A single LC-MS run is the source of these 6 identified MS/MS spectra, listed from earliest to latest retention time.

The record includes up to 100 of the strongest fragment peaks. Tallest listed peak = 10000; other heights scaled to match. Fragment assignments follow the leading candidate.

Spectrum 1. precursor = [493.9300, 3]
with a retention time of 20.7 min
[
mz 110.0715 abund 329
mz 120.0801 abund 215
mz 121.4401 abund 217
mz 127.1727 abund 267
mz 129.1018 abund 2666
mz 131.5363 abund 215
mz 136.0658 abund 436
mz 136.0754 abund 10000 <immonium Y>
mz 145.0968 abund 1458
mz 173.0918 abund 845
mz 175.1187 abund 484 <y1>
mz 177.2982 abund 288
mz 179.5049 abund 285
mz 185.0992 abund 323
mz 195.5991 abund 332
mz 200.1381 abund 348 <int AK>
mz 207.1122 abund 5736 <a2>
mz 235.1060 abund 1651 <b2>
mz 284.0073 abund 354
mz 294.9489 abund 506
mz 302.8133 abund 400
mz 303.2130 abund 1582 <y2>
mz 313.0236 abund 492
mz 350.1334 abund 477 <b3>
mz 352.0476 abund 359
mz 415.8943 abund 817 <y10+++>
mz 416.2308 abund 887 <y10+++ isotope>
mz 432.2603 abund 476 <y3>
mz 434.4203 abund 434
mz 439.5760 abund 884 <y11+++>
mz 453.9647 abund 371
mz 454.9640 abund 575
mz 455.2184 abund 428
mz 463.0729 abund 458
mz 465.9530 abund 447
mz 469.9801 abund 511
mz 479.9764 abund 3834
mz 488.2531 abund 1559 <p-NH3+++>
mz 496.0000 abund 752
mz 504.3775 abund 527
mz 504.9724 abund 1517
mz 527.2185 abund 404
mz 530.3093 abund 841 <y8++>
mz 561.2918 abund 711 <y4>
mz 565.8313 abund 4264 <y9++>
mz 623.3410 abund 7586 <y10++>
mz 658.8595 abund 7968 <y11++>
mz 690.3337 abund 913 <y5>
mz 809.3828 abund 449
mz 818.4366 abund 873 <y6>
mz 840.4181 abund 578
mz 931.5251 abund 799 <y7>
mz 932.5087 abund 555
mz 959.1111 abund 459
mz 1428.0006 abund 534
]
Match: YADAKLKEEEKR
Assignment confidence: 99%
Modified residues: none
Calculated mass: 1478.7729 Da
Bonds covered: 11 of 11
Species: Homo sapiens

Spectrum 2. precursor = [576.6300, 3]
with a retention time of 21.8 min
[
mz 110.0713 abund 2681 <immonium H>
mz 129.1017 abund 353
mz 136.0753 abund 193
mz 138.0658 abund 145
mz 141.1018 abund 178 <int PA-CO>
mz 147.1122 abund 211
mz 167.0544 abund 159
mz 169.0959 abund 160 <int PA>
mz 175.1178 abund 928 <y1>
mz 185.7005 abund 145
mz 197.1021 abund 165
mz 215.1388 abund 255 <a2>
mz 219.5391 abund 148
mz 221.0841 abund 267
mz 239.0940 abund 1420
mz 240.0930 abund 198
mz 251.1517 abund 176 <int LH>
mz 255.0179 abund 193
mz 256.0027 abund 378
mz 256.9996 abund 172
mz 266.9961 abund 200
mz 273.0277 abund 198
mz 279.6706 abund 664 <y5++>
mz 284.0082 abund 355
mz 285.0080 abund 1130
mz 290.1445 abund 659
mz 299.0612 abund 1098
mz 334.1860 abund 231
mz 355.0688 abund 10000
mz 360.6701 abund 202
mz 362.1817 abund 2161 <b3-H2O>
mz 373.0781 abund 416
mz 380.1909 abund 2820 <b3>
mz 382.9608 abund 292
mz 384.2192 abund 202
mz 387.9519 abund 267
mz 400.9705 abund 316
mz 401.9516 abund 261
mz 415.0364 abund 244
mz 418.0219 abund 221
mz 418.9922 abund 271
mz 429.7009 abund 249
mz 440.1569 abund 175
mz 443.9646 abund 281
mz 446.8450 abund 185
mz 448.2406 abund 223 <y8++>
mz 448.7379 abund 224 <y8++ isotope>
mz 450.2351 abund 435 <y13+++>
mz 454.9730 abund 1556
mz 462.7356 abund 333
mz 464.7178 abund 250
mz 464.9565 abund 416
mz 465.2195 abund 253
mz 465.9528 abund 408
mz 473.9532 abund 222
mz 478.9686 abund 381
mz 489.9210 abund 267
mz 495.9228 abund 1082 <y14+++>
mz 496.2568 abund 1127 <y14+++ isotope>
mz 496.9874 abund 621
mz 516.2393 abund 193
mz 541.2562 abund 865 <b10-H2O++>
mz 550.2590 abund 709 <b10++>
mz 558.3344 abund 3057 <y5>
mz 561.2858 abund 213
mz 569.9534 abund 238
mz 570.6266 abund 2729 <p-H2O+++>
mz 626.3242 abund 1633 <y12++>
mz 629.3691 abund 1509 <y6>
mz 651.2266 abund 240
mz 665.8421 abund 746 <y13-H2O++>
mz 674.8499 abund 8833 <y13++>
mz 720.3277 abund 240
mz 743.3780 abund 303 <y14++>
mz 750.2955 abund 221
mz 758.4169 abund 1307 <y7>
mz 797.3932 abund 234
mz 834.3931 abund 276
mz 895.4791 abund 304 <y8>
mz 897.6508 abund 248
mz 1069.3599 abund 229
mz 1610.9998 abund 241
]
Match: ELHPPATSHEAPGTKR
Assignment confidence: 99%
Modified residues: none
Calculated mass: 1726.8751 Da
Bonds covered: 8 of 15
Species: Homo sapiens

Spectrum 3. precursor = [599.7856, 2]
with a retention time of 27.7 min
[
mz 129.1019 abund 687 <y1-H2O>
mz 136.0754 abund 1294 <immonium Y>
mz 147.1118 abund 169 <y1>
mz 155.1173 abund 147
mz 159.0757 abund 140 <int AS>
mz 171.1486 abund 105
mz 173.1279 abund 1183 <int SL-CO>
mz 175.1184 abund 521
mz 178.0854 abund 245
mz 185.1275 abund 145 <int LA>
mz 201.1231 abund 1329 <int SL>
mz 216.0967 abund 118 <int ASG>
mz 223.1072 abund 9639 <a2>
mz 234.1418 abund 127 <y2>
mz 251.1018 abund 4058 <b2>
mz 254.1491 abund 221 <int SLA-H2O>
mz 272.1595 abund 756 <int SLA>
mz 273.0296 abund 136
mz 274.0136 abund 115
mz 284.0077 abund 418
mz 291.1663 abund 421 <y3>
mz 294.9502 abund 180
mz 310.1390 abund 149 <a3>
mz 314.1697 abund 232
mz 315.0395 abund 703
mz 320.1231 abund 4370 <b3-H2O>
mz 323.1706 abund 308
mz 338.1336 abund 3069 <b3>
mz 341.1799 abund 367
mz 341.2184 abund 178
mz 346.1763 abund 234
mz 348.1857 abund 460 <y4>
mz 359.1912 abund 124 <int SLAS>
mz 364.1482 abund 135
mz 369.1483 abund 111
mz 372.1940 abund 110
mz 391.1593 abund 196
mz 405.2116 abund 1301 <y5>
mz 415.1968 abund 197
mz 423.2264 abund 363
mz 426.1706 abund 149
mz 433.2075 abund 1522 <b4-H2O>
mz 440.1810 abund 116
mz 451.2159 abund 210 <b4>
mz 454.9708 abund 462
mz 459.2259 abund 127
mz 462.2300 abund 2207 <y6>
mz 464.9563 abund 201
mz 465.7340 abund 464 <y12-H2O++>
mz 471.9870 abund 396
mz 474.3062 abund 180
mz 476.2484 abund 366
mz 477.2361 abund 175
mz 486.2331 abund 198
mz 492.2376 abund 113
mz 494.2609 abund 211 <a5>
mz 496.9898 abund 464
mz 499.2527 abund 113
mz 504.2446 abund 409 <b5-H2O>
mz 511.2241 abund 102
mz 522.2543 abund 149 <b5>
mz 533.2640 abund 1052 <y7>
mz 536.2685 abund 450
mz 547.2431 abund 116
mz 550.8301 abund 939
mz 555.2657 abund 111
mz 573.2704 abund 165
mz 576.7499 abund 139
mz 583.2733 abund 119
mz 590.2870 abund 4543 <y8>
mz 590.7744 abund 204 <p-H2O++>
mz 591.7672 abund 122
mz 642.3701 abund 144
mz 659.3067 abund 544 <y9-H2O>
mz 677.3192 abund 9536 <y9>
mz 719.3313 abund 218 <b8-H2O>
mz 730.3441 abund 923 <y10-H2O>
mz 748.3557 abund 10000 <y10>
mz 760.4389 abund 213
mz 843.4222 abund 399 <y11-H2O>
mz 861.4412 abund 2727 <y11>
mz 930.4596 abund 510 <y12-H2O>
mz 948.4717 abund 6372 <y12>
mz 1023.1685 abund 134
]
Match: SYSLASGAGGGGSK
Assignment confidence: 99%
Modified residues: none
Calculated mass: 1197.5626 Da
Bonds covered: 12 of 13
Species: Homo sapiens

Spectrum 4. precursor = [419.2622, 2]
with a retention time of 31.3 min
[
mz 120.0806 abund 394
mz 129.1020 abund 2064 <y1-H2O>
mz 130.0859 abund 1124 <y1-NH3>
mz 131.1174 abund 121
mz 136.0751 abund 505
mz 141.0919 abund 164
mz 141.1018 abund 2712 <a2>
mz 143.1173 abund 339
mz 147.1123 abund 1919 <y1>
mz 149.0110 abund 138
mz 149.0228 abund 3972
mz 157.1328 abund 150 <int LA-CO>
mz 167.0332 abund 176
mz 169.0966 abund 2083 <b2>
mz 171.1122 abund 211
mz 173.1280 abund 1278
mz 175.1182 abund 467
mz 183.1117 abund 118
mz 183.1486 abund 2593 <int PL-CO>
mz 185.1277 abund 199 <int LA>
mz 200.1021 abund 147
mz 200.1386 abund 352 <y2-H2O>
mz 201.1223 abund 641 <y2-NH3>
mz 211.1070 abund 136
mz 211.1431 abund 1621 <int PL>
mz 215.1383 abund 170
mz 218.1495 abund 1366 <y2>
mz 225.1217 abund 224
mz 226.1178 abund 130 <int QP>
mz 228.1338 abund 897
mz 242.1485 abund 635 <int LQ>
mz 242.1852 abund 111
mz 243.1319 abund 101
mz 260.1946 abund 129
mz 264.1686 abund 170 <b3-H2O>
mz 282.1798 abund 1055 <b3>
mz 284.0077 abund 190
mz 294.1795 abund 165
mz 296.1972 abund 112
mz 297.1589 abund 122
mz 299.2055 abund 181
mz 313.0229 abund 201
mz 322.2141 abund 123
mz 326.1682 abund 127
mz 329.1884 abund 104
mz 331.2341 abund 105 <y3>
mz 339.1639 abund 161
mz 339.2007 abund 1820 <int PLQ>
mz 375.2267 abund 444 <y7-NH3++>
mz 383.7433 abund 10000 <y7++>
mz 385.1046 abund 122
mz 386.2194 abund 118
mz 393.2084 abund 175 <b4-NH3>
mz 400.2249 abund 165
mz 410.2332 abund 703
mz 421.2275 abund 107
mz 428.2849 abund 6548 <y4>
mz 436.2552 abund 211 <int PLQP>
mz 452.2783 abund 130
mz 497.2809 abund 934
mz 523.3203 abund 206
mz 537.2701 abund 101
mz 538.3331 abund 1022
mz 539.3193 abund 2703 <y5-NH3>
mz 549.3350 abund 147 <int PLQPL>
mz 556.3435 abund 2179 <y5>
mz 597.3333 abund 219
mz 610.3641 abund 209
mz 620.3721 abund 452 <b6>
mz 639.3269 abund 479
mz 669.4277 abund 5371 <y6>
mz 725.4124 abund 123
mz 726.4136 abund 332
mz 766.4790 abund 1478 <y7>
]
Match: APLQPLAK
Assignment confidence: 99%
Modified residues: none
Calculated mass: 836.5120 Da
Bonds covered: 7 of 7
Species: Homo sapiens

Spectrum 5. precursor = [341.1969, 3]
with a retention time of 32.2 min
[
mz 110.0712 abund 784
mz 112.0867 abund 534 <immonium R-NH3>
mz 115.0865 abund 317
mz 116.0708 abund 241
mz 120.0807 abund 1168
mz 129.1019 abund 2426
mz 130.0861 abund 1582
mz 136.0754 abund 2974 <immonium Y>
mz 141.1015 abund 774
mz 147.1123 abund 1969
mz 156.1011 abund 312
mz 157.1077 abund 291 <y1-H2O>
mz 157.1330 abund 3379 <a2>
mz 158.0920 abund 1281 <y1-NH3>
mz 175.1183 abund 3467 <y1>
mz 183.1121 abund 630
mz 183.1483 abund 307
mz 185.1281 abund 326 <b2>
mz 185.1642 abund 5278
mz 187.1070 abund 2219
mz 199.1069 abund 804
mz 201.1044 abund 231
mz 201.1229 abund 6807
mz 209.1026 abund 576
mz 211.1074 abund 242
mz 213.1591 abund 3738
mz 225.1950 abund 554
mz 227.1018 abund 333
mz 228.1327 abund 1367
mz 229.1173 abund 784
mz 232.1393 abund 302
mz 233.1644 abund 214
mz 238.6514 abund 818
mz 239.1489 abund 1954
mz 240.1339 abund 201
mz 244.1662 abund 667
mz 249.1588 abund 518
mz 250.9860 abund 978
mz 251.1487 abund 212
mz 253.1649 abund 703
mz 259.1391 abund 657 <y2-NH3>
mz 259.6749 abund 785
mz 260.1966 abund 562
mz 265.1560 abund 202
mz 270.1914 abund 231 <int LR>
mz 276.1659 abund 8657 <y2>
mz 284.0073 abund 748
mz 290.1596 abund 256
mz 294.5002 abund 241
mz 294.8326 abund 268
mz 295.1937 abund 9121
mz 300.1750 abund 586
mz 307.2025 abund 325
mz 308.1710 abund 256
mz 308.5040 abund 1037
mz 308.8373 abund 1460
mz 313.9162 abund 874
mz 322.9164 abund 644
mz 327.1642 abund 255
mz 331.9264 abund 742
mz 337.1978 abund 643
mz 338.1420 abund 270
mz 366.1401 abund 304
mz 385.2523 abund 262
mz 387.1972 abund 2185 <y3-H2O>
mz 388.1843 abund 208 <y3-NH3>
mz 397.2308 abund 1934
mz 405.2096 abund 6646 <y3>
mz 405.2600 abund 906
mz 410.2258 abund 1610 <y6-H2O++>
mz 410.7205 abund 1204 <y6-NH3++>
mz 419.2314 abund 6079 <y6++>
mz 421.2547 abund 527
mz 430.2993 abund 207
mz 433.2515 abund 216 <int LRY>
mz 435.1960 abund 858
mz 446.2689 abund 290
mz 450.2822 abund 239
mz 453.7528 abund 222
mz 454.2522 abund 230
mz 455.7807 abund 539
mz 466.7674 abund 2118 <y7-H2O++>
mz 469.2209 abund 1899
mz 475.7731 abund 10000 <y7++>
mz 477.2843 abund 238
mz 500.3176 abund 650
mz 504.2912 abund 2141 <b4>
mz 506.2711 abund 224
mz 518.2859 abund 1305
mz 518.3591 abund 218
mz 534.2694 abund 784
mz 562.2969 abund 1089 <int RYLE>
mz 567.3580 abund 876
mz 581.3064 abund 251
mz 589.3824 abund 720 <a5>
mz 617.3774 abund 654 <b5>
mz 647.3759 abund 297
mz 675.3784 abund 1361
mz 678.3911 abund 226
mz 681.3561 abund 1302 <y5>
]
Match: ALRYLETR
Assignment confidence: 99%
Modified residues: none
Calculated mass: 1020.5716 Da
Bonds covered: 7 of 7
Species: Homo sapiens

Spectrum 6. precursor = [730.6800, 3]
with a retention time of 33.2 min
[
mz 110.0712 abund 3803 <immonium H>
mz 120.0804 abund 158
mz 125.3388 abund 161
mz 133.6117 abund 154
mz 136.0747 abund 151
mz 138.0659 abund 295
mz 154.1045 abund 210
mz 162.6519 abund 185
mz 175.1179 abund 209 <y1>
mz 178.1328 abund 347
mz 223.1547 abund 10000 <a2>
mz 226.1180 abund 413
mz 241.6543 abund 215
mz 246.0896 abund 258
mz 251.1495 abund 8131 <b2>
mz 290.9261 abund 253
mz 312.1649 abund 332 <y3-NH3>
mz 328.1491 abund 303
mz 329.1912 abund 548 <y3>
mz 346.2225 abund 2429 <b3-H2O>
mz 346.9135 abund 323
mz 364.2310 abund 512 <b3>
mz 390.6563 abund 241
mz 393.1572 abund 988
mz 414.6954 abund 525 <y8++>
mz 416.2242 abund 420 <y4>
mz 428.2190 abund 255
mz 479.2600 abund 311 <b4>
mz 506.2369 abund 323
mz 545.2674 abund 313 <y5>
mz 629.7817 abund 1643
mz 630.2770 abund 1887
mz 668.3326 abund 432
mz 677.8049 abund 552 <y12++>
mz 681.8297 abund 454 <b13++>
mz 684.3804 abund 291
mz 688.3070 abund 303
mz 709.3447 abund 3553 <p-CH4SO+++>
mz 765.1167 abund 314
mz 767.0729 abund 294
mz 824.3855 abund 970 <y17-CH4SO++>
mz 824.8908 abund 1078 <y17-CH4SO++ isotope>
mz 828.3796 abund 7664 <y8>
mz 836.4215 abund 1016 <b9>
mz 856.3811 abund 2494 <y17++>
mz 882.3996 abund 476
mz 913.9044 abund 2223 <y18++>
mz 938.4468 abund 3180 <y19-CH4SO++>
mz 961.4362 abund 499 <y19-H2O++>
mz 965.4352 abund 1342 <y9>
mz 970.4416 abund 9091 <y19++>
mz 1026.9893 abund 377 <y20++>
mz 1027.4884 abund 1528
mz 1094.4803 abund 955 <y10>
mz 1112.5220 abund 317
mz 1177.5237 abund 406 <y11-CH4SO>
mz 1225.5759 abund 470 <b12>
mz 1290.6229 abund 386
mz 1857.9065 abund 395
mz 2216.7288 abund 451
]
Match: HILDGGSGVIM[+15.9949]EHPGEESPGR
Assignment confidence: 99%
Modified residues: oxidation on M11
Calculated mass: 2189.0171 Da
Bonds covered: 12 of 20
Species: Homo sapiens

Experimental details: Organism of origin: Homo sapiens. The peptides result from digestion with trypsin. The peptide ions were fragmented by HCD.